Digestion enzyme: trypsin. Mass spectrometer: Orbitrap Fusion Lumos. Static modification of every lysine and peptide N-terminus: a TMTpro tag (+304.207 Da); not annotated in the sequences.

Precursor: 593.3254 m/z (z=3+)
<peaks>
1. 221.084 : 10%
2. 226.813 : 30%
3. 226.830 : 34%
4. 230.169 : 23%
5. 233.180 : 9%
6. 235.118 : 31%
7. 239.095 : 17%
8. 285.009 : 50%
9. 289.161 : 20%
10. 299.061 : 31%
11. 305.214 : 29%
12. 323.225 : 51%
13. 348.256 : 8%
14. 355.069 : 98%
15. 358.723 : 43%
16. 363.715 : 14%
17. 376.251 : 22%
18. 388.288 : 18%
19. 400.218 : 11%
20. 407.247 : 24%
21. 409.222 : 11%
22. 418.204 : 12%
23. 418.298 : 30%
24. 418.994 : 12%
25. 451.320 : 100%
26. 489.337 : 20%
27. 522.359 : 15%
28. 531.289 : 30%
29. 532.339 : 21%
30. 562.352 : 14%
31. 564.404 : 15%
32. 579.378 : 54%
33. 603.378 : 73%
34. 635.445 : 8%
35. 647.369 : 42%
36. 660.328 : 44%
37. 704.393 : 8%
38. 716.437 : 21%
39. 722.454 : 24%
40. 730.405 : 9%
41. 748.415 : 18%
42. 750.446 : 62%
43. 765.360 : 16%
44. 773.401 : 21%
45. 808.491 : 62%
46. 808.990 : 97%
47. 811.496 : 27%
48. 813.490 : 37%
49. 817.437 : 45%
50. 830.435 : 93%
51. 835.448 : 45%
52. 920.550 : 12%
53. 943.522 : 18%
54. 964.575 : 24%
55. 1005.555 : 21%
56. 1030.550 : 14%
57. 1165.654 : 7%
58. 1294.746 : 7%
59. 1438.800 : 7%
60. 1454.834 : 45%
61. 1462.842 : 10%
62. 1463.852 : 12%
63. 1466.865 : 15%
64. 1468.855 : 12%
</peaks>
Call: LNDTSIGIELENR 99%
PTMs: only the fixed ones
Theoretical neutral mass: 1776.9542 Da
Precursor error: +0.1 ppm
Explained intensity: 26%
Neutral mass: 1776.954 Da
Fragment annotation: 830.44 is y7, 835.45 is b5, 817.44 is b5-18, 660.33 is y5, 647.37 is b3, 418.30 is b1, 531.29 is y4, 305.21 is cleaved tag, 532.34 is b2, 1005.56 is b7, 289.16 is y2, 748.42 is b4, 943.52 is y8, 1030.55 is y9, 418.20 is y3, 730.41 is b4-18
Likely also present: ALNFLTPHQK/3 at m/z 593.03, with 451.32 is y1, 489.34 is b2, 579.38 is y2, 603.38 is b3, 716.44 is y3, 750.45 is b4, 813.49 is y4, 964.58 is b6